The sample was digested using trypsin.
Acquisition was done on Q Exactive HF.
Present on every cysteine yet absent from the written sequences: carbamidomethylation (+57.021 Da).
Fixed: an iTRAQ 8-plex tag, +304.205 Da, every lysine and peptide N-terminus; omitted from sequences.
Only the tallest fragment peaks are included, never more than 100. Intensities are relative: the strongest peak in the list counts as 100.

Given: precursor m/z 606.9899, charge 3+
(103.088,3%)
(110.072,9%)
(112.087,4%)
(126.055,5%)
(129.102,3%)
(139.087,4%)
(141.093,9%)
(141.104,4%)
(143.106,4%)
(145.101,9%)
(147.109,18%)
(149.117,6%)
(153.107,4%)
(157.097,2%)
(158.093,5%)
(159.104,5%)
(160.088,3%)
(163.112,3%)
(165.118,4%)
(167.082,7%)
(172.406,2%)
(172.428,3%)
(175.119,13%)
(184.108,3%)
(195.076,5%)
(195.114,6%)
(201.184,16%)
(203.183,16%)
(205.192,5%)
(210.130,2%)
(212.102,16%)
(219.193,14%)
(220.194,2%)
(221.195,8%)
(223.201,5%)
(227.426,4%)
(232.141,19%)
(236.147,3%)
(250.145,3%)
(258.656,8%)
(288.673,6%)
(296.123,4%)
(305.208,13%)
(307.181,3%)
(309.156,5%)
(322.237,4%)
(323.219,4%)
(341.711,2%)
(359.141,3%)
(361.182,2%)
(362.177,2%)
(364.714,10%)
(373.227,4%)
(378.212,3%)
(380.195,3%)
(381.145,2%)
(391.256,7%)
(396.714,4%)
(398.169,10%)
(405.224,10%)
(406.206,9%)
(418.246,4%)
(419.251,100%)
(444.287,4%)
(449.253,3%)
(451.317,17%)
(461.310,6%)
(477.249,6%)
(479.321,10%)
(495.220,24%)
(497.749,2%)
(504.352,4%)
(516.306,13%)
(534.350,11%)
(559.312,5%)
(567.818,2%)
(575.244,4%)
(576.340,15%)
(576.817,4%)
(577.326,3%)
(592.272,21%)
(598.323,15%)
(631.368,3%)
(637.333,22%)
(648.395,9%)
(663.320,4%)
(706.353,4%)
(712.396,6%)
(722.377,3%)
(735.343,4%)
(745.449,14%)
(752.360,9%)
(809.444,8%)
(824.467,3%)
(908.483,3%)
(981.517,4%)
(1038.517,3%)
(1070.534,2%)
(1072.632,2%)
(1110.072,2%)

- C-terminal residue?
  Lysine, K.

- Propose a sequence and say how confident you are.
  NPPPNADPNM[+15.9949]K (98%)

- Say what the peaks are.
  b(1) 419.251, PPNAD internal 495.220, PPPNAD internal 592.272, y(1) 451.317, y(4)-CH4SO 745.449, b(2) 516.306, y(2)-CH4SO 534.350, y(4)²⁺ 405.224, y(3)-CH4SO 648.395, PPPN internal 406.206, y(4) 809.444, a(1) 391.256, y(3) 712.396, PPN internal 309.156, y(4)-NH3²⁺ 396.714, y(4)-CH4SO²⁺ 373.227, b(5) 824.467

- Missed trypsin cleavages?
  No site was missed.